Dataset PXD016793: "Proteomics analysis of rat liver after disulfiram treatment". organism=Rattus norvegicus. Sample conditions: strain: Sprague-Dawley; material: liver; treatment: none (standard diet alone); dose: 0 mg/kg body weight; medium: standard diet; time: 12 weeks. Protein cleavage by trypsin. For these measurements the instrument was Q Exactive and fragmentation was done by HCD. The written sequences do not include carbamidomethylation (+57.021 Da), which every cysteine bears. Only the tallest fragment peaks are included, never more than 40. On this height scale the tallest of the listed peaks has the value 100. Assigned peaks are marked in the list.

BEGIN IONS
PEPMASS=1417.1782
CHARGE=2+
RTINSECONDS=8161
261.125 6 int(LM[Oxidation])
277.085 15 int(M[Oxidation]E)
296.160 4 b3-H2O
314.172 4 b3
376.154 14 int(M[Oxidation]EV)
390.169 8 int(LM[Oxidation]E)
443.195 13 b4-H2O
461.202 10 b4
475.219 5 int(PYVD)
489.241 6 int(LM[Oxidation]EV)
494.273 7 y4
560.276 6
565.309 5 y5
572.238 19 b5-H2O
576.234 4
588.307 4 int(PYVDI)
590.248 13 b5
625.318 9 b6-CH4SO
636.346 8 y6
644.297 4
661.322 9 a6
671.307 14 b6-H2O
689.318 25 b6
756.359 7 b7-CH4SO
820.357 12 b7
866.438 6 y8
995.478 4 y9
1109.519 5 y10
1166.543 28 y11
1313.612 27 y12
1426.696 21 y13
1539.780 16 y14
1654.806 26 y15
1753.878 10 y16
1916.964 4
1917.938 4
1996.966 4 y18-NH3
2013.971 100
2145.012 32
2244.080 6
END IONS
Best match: EALM[Oxidation]EVMPYVDILFGNETEAATFAR (0.99)
Elemental formula: C126H193N29O41S2; Theoretical neutral mass: 2832.3350 Da; Intensity explained: 69%; Bond coverage: 17 of 24; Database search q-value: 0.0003; Measured neutral mass: 2832.342 Da; Residues the ladder does not order: E1-L3, P8-Y9, T18-E19, T22-R25